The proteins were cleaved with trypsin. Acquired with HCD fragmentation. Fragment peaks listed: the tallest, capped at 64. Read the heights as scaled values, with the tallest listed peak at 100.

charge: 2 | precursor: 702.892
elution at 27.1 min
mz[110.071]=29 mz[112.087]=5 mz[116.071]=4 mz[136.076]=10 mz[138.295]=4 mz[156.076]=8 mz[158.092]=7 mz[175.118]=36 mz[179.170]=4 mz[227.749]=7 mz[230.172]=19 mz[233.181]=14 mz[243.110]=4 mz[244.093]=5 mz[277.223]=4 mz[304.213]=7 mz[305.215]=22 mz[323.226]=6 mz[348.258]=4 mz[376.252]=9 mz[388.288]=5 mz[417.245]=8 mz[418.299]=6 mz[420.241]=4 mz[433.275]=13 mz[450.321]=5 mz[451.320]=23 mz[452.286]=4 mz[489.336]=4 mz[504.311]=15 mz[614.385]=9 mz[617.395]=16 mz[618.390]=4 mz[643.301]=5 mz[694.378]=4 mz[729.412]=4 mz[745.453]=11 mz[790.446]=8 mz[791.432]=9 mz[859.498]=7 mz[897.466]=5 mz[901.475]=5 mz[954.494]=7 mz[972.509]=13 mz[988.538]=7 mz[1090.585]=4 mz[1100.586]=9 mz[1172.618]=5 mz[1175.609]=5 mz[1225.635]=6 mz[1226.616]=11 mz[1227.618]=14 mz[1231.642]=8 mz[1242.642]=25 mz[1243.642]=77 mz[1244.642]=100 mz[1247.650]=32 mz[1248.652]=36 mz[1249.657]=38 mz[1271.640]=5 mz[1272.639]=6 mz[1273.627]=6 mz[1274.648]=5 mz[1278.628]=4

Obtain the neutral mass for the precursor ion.
A neutral mass of 1403.769 Da follows from (m/z − 1.00728) × 2.

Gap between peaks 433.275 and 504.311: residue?
The spacing comes out at 71.036. That corresponds to alanine (A), residue mass 71.037.

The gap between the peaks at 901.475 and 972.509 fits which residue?
Gap 71.034: alanine (A), residue mass 71.037.

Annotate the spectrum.
175.118 (y1 +R), 417.245 (y3 +LE), 901.475 (y7), 972.509 (y8 +A), 433.275 (b1 +(tmtpro)-Q), 504.311 (b2 +A), 617.395 (b3 +L), 745.453 (b4 +Q), 859.498 (b5 +N), 988.538 (b6 +E), 158.092 (y1-NH3), 643.301 (y5-NH3), 954.494 (y8-H2O), 694.378 (prec-NH3^2+), 112.087 (imm(R-NH3)), 305.215 (intact tag)

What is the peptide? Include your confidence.
(tmtpro)-QALQNELER, probability 99%

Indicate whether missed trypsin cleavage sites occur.
No missed cleavages.

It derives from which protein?
Microtubule cross-linking factor 1 (MTCL1, Q9Y4B5), residues 468 to 476.